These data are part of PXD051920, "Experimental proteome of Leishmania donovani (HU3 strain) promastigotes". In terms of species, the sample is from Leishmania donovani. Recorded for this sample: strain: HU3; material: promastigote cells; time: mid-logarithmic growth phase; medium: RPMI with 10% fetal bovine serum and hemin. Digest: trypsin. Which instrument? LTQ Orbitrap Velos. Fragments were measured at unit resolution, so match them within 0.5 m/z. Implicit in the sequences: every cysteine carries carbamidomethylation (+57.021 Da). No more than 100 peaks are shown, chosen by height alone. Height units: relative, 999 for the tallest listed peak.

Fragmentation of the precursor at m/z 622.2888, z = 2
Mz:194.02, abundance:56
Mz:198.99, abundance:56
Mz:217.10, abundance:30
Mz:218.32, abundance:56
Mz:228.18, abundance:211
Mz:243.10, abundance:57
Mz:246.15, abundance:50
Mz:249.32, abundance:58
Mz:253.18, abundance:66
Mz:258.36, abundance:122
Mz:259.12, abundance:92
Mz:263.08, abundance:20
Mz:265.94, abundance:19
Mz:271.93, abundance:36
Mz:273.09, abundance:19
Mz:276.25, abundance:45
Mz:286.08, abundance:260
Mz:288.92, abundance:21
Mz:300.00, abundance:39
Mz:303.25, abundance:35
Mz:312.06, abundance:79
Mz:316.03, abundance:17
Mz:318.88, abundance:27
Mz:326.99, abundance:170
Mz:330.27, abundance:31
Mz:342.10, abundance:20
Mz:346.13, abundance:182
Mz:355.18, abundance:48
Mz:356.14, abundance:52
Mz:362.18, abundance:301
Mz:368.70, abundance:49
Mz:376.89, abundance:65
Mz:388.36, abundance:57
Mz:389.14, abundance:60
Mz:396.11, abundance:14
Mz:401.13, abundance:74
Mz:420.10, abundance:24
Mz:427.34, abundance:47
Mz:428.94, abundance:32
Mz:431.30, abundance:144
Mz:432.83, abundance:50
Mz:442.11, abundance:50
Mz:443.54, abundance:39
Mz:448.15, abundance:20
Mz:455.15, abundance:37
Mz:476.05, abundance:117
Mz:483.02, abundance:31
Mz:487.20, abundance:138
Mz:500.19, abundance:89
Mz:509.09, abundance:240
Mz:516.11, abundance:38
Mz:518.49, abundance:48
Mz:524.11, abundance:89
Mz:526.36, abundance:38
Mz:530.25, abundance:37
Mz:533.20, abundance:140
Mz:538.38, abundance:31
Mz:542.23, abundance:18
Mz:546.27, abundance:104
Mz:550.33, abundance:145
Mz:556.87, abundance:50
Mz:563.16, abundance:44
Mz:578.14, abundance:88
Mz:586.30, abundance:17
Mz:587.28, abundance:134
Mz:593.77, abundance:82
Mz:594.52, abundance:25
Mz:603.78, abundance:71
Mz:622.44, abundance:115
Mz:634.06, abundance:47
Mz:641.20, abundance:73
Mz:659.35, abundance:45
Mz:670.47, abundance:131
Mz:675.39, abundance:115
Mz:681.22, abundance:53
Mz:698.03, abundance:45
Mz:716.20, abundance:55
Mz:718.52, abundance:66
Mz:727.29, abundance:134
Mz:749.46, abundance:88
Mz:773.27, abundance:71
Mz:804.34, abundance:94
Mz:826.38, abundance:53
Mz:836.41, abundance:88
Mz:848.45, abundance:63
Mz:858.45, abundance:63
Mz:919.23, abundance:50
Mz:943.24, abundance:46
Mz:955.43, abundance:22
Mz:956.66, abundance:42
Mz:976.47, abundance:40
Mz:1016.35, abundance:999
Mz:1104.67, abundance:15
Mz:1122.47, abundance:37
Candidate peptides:
1) LNPDEEDQQR | 99%
PTMs: none
Calculated mass: 1242.5477 Da
Mass error: +12.4 ppm
Bonds covered: 6 of 9
Protein match: T-complex protein 1 subunit alpha (CGC20_35015, A0A3Q8IJL9)
Order not fixed by the main ion series: L1-N2, P3-D4, Q9-R10
What each peak is: 1016.35 y8, 286.08 y2-NH3, 228.18 b2, 431.30 y3, 675.39 y5, 546.27 y4, 804.34 y6, 681.22 b6-NH3, 303.25 y2